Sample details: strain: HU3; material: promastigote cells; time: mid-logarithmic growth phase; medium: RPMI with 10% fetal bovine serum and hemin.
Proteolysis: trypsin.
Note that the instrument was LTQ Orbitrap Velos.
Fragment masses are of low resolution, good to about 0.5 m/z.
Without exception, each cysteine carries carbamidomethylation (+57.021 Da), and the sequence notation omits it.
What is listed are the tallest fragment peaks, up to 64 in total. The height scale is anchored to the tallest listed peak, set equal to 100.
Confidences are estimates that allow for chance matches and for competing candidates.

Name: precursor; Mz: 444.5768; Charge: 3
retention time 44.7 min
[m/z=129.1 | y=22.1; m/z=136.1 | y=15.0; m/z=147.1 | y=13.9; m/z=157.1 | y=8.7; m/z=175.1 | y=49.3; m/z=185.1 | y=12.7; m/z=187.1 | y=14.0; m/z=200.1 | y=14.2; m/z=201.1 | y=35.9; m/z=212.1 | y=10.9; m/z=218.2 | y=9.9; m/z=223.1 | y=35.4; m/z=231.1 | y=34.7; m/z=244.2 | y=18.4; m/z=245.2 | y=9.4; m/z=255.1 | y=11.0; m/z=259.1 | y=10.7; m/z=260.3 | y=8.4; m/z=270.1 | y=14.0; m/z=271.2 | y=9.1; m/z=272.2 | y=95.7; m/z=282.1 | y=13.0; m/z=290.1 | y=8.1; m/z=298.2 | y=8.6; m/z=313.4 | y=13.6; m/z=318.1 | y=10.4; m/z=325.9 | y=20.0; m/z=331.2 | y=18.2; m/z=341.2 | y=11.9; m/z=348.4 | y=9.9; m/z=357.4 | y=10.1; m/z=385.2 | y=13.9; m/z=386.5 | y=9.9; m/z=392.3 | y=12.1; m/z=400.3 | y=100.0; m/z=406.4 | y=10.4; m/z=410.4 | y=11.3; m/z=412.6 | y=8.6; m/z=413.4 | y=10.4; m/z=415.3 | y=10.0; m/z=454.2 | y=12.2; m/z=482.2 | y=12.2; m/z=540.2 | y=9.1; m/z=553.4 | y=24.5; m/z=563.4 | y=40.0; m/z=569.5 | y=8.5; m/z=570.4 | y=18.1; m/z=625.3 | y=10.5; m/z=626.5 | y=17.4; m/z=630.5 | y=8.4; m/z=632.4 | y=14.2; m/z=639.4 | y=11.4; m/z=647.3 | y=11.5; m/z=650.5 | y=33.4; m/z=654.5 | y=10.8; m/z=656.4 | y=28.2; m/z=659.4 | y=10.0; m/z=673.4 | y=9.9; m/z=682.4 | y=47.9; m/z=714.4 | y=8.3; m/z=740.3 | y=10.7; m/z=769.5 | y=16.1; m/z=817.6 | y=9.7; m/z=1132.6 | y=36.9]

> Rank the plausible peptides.
DLRPAESYKPR
Confidence in the match: firm, 99%

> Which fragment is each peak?
136.1 -> Y immonium, 175.1 -> y1, 201.1 -> a2, 272.2 -> y2, 325.9 -> y5 2+, 385.2 -> b3 or b7 2+, 400.3 -> y3, 482.2 -> b4, 553.4 -> b5, 563.4 -> y4, 570.4 -> b10-H2O 2+, 650.5 -> y5, 682.4 -> b6, 769.5 -> b7

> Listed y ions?
y1, y2, y3, y4 and y5.